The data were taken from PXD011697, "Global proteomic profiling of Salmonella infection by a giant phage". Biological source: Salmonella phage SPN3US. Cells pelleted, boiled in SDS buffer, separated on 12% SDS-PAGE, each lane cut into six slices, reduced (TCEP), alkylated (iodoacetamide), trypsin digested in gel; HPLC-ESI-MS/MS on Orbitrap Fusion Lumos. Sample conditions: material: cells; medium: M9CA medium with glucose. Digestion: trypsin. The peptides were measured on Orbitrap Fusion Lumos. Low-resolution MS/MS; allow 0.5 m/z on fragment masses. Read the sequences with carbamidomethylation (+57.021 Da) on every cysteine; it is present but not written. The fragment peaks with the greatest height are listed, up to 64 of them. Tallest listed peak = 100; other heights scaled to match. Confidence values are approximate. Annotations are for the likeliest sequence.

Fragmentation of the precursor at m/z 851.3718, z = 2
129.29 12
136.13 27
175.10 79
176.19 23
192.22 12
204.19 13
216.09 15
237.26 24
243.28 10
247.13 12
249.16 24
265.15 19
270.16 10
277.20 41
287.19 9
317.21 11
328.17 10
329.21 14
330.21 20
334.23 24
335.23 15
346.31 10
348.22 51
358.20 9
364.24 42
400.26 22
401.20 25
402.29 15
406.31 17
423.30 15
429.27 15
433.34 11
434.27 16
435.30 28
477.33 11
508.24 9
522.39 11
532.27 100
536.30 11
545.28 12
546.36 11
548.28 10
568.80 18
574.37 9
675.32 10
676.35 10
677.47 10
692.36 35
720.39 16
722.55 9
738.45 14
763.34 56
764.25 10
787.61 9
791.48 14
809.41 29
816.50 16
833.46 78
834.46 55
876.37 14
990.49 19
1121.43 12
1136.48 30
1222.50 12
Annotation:
- y2, 204.19
- b2-H2O, 247.13
- b2, 265.15
- b3-H2O, 334.23
- y3, 364.24
- y4, 435.30
- y5, 532.27
- y6-NH3, 675.32
- y6, 692.36
- y7, 763.34
- y7 iso1, 764.25
- b7-NH3, 809.41
- y8, 876.37
- y9, 990.49
- y10, 1121.43
- y11, 1222.50
Top hit: YTSQTMNIACPACGK
Estimated probability: 99%
Theoretical neutral mass: 1700.7320 Da
Explained intensity: 32%
Backbone bonds with an ion: 11 of 14
Organism: Salmonella phage
Precursor neutral mass: 1700.729 Da
Stretches of unproven order: Y1-T2, S3-Q4, G14-K15